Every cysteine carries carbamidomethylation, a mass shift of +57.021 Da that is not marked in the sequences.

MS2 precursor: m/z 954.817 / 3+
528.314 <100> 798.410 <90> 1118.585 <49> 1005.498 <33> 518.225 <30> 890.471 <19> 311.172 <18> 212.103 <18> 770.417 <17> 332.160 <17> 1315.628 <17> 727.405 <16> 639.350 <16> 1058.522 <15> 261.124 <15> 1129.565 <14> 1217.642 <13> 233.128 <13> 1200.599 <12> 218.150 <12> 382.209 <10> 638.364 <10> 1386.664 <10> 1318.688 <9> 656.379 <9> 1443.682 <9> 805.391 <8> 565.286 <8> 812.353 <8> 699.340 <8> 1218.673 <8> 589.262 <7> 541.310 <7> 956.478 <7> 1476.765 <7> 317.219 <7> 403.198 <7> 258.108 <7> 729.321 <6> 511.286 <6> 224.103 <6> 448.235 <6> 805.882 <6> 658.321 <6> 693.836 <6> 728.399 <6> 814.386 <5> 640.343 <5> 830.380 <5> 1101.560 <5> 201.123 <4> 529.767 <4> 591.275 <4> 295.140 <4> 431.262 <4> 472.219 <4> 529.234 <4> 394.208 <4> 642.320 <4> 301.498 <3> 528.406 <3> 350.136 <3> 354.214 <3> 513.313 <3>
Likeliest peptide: AADDRLGVPYAADAGTTVIDYAQPNVAK [0.99]
Mods: none; Formula: C125H196N34O43; Calculated monoisotopic mass: 2861.4196 Da; Explained intensity: 86%; Bonds covered: 23 of 27; Neutral mass: 2861.429 Da; Residues whose order the peaks leave open: A1-D3, D4-R5, A27-K28
Ions assigned:
y2-NH3: 201.123
int PN: 212.103
y2: 218.150
int PY-CO: 233.128
b3: 258.108
int PY: 261.124
int PNV: 311.172
y3: 317.219
int PYA: 332.160
int DYA: 350.136
int PNVA: 382.209
int PYAA: 403.198
y4: 431.262
b9 2+: 448.235
y5-NH3: 511.286
int PYAAD: 518.225
y5: 528.314
b5: 529.234
b10 2+: 529.767
b11 2+: 565.286
int PYAADA: 589.262
y6-NH3: 639.350
b6: 642.320
y6: 656.379
b13 2+: 658.321
b14 2+: 693.836
b7: 699.340
y7: 727.405
a8: 770.417
b8: 798.410
b17-H2O 2+: 814.386
y8: 890.471
y9: 1005.498
b10: 1058.522
y10-NH3: 1101.560
y10: 1118.585
b11: 1129.565
b12: 1200.599
y11: 1217.642
b13: 1315.628
y12: 1318.688
b14: 1386.664
b15: 1443.682
y14: 1476.765

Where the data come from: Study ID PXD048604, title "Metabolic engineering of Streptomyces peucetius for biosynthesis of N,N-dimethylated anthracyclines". Source organism: Streptomyces peucetius subsp. caesius. Proteins were subjected to digestion with trypsin. Note that the data were acquired on Q Exactive HF with HCD fragmentation.